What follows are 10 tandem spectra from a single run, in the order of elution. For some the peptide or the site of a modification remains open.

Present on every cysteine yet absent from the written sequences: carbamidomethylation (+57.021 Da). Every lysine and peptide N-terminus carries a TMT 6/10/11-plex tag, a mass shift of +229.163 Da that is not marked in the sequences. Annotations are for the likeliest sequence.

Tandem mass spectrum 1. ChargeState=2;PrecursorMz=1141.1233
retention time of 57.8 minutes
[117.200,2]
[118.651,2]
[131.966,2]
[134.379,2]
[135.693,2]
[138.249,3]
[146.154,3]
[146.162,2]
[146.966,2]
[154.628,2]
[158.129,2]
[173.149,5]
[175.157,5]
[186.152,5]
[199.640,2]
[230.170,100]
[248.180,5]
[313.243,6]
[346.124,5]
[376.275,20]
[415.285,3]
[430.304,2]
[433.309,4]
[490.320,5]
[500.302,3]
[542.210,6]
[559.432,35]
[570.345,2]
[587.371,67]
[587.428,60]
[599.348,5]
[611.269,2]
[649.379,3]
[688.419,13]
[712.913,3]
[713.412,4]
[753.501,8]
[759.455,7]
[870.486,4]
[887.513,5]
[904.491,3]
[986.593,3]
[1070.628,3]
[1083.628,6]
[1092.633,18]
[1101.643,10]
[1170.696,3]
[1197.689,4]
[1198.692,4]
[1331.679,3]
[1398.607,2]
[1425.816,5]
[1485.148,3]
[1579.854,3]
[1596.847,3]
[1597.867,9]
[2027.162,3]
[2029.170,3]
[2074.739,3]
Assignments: 376.275 [y1] | 490.320 [y2] | 587.371 [y3] | 688.419 [y4] | 759.455 [y5] | 887.513 [y6] | 587.428 [b1] | 570.345 [y3-NH3] | 870.486 [y6-NH3] | 1596.847 [y13-H3PO4] | 753.501 [b3-H3PO4] | 1197.689 [b7-H3PO4] | 599.348 [b7-H3PO4++] | 712.913 [b9-H3PO4++] | 559.432 [a1] | 346.124 [int(SEE)] | 230.170 [intact tag] | 713.412 [b9-H3PO4++ M+1] | 1198.692 [b7-H3PO4 M+1]
Possible peptides:
* KPS(ph)VSEEVQATPNK (prob. 95%)
* KPSVS(ph)EEVQATPNK (prob. 5%)
Modified residues: phosphorylation on S3
Calculated monoisotopic mass: 2280.2335 Da
Share of listed intensity explained: 70%
Source protein: G patch domain-containing protein 8 (GPATCH8, Q9UKJ3)
Residues: 1105-1118
Precursor neutral mass: 2280.232 Da

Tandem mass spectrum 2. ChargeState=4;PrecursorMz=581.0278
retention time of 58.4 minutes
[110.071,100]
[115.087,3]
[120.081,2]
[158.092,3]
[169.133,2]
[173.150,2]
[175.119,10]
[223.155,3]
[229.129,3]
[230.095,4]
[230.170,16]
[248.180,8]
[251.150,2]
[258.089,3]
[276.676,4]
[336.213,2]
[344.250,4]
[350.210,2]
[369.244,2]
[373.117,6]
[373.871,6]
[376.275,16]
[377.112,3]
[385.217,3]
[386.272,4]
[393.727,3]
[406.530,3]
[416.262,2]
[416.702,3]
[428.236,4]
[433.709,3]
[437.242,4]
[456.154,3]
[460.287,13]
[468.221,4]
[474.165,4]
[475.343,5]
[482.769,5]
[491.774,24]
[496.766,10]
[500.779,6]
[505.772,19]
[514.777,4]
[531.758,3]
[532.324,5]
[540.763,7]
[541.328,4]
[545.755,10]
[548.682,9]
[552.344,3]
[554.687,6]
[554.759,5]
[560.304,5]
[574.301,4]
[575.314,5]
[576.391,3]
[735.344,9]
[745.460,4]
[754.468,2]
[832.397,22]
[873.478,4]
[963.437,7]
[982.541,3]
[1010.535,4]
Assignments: 175.119 [y1] | 460.287 [y4] | 575.314 [y5] | 735.344 [y6] | 832.397 [y7] | 416.702 [y7++] | 963.437 [y8] | 386.272 [b1] | 554.759 [b7++] | 158.092 [y1-NH3] | 229.129 [y2-NH3] | 552.344 [b3-H3PO4] | 276.676 [b3-H3PO4++] | 350.210 [b4-H3PO4++] | 393.727 [b5-H3PO4++] | 433.709 [b5-H2O++] | 873.478 [b6-H3PO4] | 437.242 [b6-H3PO4++] | 1010.535 [b7-H3PO4] | 505.772 [b7-H3PO4++] | 545.755 [b7-H2O++] | 574.301 [b8-H3PO4++] | 223.155 [int(HL-CO)] | 230.095 [int(PC-CO)] | 251.150 [int(HL)] | 258.089 [int(PC)] | 373.117 [int(PCD)] | 377.112 [int(CDT)] | 474.165 [int(PCDT)] | 110.071 [immonium H] | 120.081 [immonium F] | 230.170 [intact tag]
Possible peptides:
* RPS(ph)FSSHHLMPCDTLAR (prob. 98%)
Modified residues: phosphorylation on S3
Calculated monoisotopic mass: 2320.0809 Da
Share of listed intensity explained: 62%
Source protein: Rho GTPase-activating protein 23 (ARHGAP23, Q9P227)
Residues: 1304-1320
Precursor neutral mass: 2320.082 Da

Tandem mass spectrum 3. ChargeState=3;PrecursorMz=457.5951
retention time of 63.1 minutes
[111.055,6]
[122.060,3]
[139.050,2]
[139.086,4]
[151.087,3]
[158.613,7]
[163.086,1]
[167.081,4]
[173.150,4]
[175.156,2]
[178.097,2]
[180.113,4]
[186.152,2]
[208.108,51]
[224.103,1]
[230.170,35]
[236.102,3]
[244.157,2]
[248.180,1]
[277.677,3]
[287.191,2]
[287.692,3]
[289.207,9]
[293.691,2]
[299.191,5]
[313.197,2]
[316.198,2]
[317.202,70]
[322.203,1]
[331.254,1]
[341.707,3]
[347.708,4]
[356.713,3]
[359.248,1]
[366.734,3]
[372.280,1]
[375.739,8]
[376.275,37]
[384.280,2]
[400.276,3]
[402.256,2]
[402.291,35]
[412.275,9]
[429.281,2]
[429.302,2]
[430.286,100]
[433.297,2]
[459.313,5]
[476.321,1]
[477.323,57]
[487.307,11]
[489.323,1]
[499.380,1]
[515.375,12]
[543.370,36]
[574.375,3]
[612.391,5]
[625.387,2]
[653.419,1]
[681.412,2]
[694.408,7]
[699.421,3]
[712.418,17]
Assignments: 376.275 [y1] | 477.323 [y2] | 574.375 [y3] | 287.692 [y3++] | 317.202 [b1] | 430.286 [b2] | 543.370 [b3] | 359.248 [y1-NH3] | 459.313 [y2-H2O] | 322.203 [y4-H3PO4++] | 412.275 [b2-H2O] | 612.391 [b4-H2O] | 699.421 [b5-H3PO4] | 289.207 [a1] | 402.291 [a2] | 515.375 [a3] | 230.170 [intact tag]
Possible peptides:
* SLLSS(ph)PTK (prob. 90%)
* SLLS(ph)SPTK (prob. 10%)
Modified residues: phosphorylation on S5
Calculated monoisotopic mass: 1369.7624 Da
Share of listed intensity explained: 68%
Source protein: A-kinase anchor protein 1, mitochondrial (AKAP1, Q92667)
Residues: 441-448
Precursor neutral mass: 1369.763 Da

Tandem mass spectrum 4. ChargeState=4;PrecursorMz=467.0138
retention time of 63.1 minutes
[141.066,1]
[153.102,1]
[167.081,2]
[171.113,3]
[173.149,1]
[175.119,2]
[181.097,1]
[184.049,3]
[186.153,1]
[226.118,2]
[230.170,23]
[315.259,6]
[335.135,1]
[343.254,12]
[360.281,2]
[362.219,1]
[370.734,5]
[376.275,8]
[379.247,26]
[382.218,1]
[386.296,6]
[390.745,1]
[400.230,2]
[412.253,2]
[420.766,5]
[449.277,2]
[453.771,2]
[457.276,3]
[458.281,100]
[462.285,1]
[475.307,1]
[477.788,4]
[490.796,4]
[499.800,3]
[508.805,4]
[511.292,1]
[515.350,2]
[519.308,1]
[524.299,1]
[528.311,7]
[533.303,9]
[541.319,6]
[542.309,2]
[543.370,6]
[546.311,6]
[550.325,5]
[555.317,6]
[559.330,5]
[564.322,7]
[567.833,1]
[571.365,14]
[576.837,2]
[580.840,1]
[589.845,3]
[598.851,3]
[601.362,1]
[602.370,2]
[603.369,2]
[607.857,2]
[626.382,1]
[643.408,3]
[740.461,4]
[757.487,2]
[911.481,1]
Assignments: 376.275 [y1] | 757.487 [y4] | 379.247 [y4++] | 343.254 [b1] | 458.281 [b2] | 571.365 [b3] | 515.350 [y2-NH3] | 643.408 [y3-NH3] | 740.461 [y4-NH3] | 370.734 [y4-NH3++] | 420.766 [y5-H3PO4++] | 499.800 [y7-H3PO4++] | 550.325 [y8-H3PO4++] | 598.851 [y9-H3PO4++] | 315.259 [a1] | 543.370 [a3] | 226.118 [int(PQ)] | 382.218 [int(PQR)] | 230.170 [intact tag]
Possible peptides:
* LDIPTGTT(ph)PQRK (prob. 90%)
Modified residues: phosphorylation on T8
Calculated monoisotopic mass: 1864.0225 Da
Share of listed intensity explained: 66%
Source protein: Kinesin-like protein KIF11 (KIF11, P52732)
Residues: 919-930
Precursor neutral mass: 1864.026 Da

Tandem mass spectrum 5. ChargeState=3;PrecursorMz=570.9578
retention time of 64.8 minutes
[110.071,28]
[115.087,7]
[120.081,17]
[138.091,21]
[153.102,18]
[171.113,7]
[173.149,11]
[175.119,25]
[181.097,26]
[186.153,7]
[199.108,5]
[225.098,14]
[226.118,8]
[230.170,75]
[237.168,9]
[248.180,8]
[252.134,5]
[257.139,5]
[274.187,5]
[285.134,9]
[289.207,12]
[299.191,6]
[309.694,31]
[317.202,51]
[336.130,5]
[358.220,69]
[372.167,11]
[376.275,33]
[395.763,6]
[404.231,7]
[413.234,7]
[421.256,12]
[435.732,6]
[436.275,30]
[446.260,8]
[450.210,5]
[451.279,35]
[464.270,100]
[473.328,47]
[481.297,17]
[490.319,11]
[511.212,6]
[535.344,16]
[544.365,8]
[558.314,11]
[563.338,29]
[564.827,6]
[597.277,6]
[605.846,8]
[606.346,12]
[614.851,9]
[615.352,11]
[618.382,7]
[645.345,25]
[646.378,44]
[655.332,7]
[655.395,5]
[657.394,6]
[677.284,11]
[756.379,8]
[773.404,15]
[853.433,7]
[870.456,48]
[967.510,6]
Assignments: 175.119 [y1] | 274.187 [y2] | 421.256 [y3] | 558.314 [y4] | 645.345 [y5] | 773.404 [y6] | 870.456 [y7] | 435.732 [y7++] | 967.510 [y8] | 317.202 [b1] | 464.270 [b2] | 563.338 [b3] | 404.231 [y3-NH3] | 756.379 [y6-NH3] | 853.433 [y7-NH3] | 446.260 [b2-H2O] | 646.378 [b4-H3PO4] | 289.207 [a1] | 436.275 [a2] | 535.344 [a3] | 225.098 [int(SH)] | 226.118 [int(PQ)] | 257.139 [int(HF-CO)] | 285.134 [int(HF)] | 372.167 [int(SHF)] | 450.210 [int(PQSH)] | 597.277 [int(PQSHF)] | 110.071 [immonium H] | 120.081 [immonium F] | 230.170 [intact tag]
Possible peptides:
* SFVT(ph)PPQSHFVR (prob. 99%)
Modified residues: phosphorylation on T4
Calculated monoisotopic mass: 1709.8493 Da
Share of listed intensity explained: 57%
Source protein: RecQ-like DNA helicase BLM (BLM, P54132)
Residues: 168-179
Precursor neutral mass: 1709.852 Da

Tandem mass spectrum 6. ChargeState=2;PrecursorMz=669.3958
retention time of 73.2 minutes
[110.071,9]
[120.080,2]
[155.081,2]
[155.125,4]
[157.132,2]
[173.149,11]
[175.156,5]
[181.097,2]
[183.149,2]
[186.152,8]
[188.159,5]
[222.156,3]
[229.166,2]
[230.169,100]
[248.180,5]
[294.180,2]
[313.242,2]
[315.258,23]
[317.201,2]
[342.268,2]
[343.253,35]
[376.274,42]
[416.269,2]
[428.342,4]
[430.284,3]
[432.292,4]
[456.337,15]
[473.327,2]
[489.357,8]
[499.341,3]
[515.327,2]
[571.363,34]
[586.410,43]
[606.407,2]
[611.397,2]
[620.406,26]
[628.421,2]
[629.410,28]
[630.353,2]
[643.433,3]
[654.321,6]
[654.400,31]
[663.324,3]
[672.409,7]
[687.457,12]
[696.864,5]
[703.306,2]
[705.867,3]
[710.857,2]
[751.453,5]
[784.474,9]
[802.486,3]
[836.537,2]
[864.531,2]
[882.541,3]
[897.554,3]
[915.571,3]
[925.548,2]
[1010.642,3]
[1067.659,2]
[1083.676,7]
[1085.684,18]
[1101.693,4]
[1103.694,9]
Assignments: 376.274 [y1] | 489.357 [y2] | 586.410 [y3] | 343.253 [b1] | 456.337 [b2] | 571.363 [b3] | 784.474 [y5-H3PO4] | 897.554 [y6-H3PO4] | 654.400 [b4-H3PO4] | 751.453 [b5-H3PO4] | 864.531 [b6-H3PO4] | 315.258 [a1] | 428.342 [a2] | 620.406 [parent-H3PO4++] | 230.169 [intact tag]
Possible peptides:
* LLDT(ph)PIK (prob. 99%)
Modified residues: phosphorylation on T4
Calculated monoisotopic mass: 1336.7773 Da
Share of listed intensity explained: 63%
Source protein: Methylcytosine dioxygenase TET2 (TET2, Q6N021)
Residues: 1111-1117
Precursor neutral mass: 1336.777 Da

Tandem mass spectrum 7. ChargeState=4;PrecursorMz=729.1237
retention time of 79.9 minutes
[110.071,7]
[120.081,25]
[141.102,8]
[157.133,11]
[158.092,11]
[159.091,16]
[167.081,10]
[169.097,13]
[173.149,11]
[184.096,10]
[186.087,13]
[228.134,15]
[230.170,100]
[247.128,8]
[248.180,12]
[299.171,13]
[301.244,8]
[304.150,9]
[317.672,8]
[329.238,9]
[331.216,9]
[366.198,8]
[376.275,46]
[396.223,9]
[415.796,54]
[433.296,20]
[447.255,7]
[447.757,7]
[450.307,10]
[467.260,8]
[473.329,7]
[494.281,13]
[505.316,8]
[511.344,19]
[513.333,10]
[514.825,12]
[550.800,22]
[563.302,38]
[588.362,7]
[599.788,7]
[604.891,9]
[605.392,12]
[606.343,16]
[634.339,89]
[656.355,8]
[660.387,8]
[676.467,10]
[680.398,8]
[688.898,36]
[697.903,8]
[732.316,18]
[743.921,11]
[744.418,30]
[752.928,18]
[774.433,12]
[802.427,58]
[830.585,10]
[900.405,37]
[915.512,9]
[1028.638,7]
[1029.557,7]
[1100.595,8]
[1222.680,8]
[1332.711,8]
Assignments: 376.275 [y1] | 830.585 [y3] | 415.796 [y3++] | 634.339 [y13+++] | 331.216 [b1] | 494.281 [b2] | 732.316 [b4] | 900.405 [b6] | 450.307 [y4-H3PO4++] | 514.825 [y5-H3PO4++] | 588.362 [y6-H3PO4++] | 660.387 [y8-H3PO4++] | 688.898 [y9-H3PO4++] | 752.928 [y10-H3PO4++] | 563.302 [b3-H3PO4] | 802.427 [b6-H3PO4] | 915.512 [b7-H3PO4] | 1029.557 [b8-H3PO4] | 1100.595 [b9-H3PO4] | 141.102 [int(AP-CO)] | 158.092 [int(NA-CO)] | 169.097 [int(AP)] | 186.087 [int(NA)] | 228.134 [int(IN)] | 299.171 [int(AIN)] | 396.223 [int(PAIN)] | 467.260 [int(PAINA)] | 120.081 [immonium F] | 230.170 [intact tag]
Possible peptides:
* TYS(ph)APAINAIQGGSFES(ph)PKK (prob. 99%)
Modified residues: phosphorylation on S3 and phosphorylation on S17
Calculated monoisotopic mass: 2912.4695 Da
Share of listed intensity explained: 65%
Source protein: Oxysterol-binding protein-related protein 3 (OSBPL3, Q9H4L5)
Residues: 249-268
Precursor neutral mass: 2912.466 Da

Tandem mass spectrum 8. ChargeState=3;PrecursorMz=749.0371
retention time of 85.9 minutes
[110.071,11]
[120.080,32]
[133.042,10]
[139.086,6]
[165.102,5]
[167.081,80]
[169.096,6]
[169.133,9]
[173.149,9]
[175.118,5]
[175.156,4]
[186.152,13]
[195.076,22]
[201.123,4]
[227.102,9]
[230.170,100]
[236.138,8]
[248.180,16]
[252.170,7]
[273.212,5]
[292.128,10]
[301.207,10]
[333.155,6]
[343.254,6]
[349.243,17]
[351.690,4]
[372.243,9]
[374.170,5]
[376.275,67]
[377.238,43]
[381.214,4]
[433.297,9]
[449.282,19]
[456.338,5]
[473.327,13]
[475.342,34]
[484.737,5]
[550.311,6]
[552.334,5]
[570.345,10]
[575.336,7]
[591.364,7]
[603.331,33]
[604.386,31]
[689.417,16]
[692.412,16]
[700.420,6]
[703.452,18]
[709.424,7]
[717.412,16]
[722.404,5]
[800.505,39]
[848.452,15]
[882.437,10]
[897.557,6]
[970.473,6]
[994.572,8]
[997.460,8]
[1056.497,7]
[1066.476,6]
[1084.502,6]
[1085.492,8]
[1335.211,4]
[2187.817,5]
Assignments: 376.275 [y1] | 475.342 [y2] | 604.386 [y3] | 703.452 [y4] | 800.505 [y5] | 897.557 [y6] | 449.282 [y6++] | 377.238 [b1] | 603.331 [b3] | 997.460 [b6] | 1084.502 [b7] | 1066.476 [b7-H2O] | 349.243 [a1] | 575.336 [a3] | 1056.497 [a7] | 374.170 [int(PEF)] | 120.080 [immonium F] | 133.042 [immonium C(cam)] | 230.170 [intact tag]
Possible peptides:
* FPEFCSSPS(ph)PPVEVK (prob. 75%)
* FPEFCSS(ph)PSPPVEVK (prob. 25%)
Source protein: Integrator complex subunit 3 (INTS3, Q68E01)
Residues: 494-508
Precursor neutral mass: 2244.089 Da

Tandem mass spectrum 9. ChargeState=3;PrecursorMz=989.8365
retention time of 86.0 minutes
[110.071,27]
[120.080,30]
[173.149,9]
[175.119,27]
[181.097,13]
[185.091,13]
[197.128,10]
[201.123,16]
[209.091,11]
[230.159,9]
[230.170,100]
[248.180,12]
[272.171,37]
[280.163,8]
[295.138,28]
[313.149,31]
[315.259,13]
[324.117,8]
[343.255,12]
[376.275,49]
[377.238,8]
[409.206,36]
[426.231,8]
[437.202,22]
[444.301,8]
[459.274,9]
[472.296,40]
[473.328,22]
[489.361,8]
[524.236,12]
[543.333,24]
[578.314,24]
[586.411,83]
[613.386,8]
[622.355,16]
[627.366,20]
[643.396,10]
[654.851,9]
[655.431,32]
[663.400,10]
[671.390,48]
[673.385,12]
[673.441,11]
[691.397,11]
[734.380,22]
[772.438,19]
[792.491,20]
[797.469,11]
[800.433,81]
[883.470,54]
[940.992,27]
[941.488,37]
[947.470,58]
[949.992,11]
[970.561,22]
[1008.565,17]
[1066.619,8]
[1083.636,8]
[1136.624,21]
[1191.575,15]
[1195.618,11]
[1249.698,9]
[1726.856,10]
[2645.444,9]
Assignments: 376.275 [y1] | 489.361 [y2] | 586.411 [y3] | 343.255 [b1] | 472.296 [b2] | 543.333 [b3] | 671.390 [b4] | 800.433 [b5] | 947.470 [b6] | 655.431 [y4-H3PO4] | 792.491 [y5-H3PO4] | 1008.565 [y7-H3PO4] | 1136.624 [y9-H3PO4] | 1249.698 [y10-H3PO4] | 883.470 [b6-CH4SO] | 1195.618 [b9-CH4SO] | 315.259 [a1] | 444.301 [a2] | 643.396 [a4] | 772.438 [a5] | 185.091 [int(PS)] | 295.138 [int(PSQ-H2O)] | 313.149 [int(PSQ)] | 426.231 [int(PSQL)] | 110.071 [immonium H] | 120.080 [immonium F] | 230.170 [intact tag]
Possible peptides:
* LEAQEM(ox)PSQLFTLGASEHS(ph)PLK (prob. 90%)
* LEAQEM(ox)PSQLFTLGAS(ph)EHSPLK (prob. 5%)
Modified residues: oxidation on M6 and phosphorylation on S19
Calculated monoisotopic mass: 2966.4866 Da
Share of listed intensity explained: 60%
Source protein: Nectin-2 (NECTIN2, Q92692)
Residues: 415-436
Precursor neutral mass: 2966.488 Da

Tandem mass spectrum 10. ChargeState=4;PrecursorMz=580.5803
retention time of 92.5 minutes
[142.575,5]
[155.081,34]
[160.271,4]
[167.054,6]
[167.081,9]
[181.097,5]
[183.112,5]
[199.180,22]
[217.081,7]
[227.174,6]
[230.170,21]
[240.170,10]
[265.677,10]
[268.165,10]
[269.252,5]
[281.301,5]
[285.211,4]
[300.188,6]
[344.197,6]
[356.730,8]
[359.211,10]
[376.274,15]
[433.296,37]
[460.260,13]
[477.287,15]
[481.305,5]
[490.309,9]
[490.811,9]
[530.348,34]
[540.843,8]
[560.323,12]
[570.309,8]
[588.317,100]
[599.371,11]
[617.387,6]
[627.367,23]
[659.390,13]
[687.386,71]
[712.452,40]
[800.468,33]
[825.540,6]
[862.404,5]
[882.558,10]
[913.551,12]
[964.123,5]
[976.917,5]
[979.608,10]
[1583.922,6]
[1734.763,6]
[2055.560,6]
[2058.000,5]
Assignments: 376.274 [y1] | 433.296 [y2] | 530.348 [y3] | 265.677 [y3++] | 359.211 [b1] | 460.260 [b2] | 588.317 [b3] | 687.386 [b4] | 800.468 [b5] | 913.551 [b6] | 599.371 [y4-H3PO4] | 300.188 [y4-H3PO4++] | 712.452 [y5-H3PO4] | 356.730 [y5-H3PO4++] | 825.540 [y6-H3PO4] | 882.558 [y7-H3PO4] | 979.608 [y8-H3PO4] | 490.309 [y8-H3PO4++] | 570.309 [b3-H2O] | 560.323 [a3] | 659.390 [a4] | 155.081 [int(PG)] | 199.180 [int(IL-CO)] | 217.081 [int(DT)] | 227.174 [int(IL)] | 268.165 [int(PGI)] | 230.170 [intact tag] | 490.811 [y8-H3PO4++ M+1]
Possible peptides:
* ETQVILLDTPGIIS(ph)PGK (prob. 99%)
Modified residues: phosphorylation on S14
Calculated monoisotopic mass: 2318.2904 Da
Share of listed intensity explained: 78%
Source protein: GTPase Era, mitochondrial (ERAL1, O75616)
Residues: 160-176
Precursor neutral mass: 2318.292 Da

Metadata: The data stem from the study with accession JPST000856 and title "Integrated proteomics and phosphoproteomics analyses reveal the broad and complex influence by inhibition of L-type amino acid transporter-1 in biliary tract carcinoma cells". Sample from Homo sapiens. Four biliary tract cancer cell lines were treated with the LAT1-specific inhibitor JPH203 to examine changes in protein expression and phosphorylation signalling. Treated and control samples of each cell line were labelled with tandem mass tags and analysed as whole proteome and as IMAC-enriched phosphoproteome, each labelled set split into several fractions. Sample details: strain: HuCCT1; material: biliary tract cancer cells; extract: IMAC phosphopeptide enrichment. Proteolysis was carried out with trypsin. Measured on Q Exactive.